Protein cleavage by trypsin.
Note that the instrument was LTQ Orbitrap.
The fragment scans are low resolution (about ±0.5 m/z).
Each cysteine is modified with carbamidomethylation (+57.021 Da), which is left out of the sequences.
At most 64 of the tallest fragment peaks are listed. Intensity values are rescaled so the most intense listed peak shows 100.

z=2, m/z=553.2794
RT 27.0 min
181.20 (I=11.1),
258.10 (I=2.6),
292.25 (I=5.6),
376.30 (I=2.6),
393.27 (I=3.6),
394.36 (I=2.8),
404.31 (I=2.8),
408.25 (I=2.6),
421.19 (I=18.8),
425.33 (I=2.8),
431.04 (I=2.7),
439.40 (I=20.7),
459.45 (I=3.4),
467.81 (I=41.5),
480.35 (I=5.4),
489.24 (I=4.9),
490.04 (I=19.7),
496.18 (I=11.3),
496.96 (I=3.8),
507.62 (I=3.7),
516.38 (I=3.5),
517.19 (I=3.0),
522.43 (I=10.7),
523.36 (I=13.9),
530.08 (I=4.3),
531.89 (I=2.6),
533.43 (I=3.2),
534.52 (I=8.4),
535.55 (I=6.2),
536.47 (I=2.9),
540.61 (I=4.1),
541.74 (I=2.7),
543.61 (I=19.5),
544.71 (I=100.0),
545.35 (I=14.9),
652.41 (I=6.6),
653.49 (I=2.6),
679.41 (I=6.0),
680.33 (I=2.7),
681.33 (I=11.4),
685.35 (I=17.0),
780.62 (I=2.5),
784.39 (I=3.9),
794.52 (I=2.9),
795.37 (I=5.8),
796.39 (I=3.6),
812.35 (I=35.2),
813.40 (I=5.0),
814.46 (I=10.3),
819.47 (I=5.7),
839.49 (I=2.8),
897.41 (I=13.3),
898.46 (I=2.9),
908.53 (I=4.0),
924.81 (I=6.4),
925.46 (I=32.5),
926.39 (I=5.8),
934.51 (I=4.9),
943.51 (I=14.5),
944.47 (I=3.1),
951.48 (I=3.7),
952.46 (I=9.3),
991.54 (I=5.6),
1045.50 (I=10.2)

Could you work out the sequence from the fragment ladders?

The uncharged mass of the precursor at m/z 553.2794 (2+) is 1104.544 Da.

y series (read from the C-terminus; start 19.018, water plus a proton):
y ion 181.20: +162.18 = a gap of unknown composition
y ion 425.33: +244.13 = a gap that fits D + E, or F + P, or L/I + M, or M(+15.99) + P (order open)
y ion 685.35: +260.02 = a gap that fits E + M, or F + L/I, or L/I + M(+15.99), or P + Y (order open)
y ion 814.46: +129.11 = E
y ion 943.51: +129.05 = E
MH+ - last y ion: 162.04 = a gap of unknown composition

b series, reading in from the N-terminus, initial value a proton (1.007):
b2 292.25: +291.24 = a gap that fits C(+57.02) + M, or K/Q + Y (order open)
b3 421.19: +128.94 = E
b5 681.33: +260.14 = a gap that fits E + M, or F + L/I, or L/I + M(+15.99), or P + Y (order open)
b6 812.35: +131.02 = M
b7 925.46: +113.11 = L/I
Beyond the last b ion, up to the whole peptide (MH+, less water): 162.08 = a gap of unknown composition

That gives [gap 162.04]EE[gap 260.14]ML[gap 162.18]; these steps do not settle the rest. I and L are not distinguished.

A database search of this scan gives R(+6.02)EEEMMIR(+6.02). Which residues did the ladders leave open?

162.04: R(+6.02), 162.121 by calculation
260.14: EM, 260.083 by calculation
162.18: R(+6.02), 162.121 by calculation
Its calculated mass is 1104.546 Da, and the precursor gives 1104.544.

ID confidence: 0.99
Peaks accounted for: [(181.20, "y1 +R(+6.02)"), (425.33, "y3 +MI"), (685.35, "y5 +EM"), (814.46, "y6 +E"), (943.51, "y7 +E"), (292.25, "b2 +R(+6.02)E"), (421.19, "b3 +E"), (681.33, "b5 +EM"), (812.35, "b6 +M"), (925.46, "b7 +I"), (404.31, "b3-NH3"), (795.37, "b6-NH3"), (393.27, "a3"), (784.39, "a6"), (544.71, "precursor-H2O++"), (813.40, "b6 M+1"), (944.47, "y7 M+1")]